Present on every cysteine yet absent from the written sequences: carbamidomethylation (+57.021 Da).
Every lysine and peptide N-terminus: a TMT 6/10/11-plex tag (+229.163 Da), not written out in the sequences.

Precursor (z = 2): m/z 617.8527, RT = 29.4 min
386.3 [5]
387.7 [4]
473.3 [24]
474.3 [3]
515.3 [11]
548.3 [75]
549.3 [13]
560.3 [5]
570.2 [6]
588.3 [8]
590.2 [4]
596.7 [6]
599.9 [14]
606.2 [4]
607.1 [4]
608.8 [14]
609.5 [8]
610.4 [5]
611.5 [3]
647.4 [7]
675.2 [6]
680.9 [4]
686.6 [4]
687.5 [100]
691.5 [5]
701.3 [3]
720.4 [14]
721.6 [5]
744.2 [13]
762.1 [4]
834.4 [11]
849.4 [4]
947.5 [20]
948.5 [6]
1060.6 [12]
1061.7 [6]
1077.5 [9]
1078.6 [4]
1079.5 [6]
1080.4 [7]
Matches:
#1 GVEGDFLIR [almost certain, 99%]
Modifications: only the fixed ones; Precursor error: -1.0 ppm; Cleavages seen: 6 of 8; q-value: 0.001; From protein: Cytoplasmic protein NCK2 (NCK2, O43639); Position in protein: 303-311; Observed mass: 1233.691 Da; Order not fixed by the main ion series: G1-V2, G4-D5
Interpreted peaks: 386.3 (b2) | 515.3 (b3) | 548.3 (y4) | 549.3 (y4 isotope) | 608.8 (prec-H2O²⁺) | 687.5 (b5) | 720.4 (y6) | 721.6 (y6 isotope) | 834.4 (b6) | 849.4 (y7) | 947.5 (b7) | 1060.6 (b8) | 1061.7 (b8 isotope)

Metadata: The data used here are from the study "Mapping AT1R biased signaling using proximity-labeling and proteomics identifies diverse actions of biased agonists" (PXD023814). Sample from Homo sapiens. Sample conditions: material: cells (streptavidin-enriched proximity-labeled proteins); genotype: doxycycline-inducible AT1R-APEX overexpression; extract: biotin-streptavidin enrichment; method: TMT multiplexed labeling, Orbitrap. Protein digestion was performed with trypsin. How were the ions fragmented? By CID. Fragment masses are of low resolution, good to about 0.5 m/z.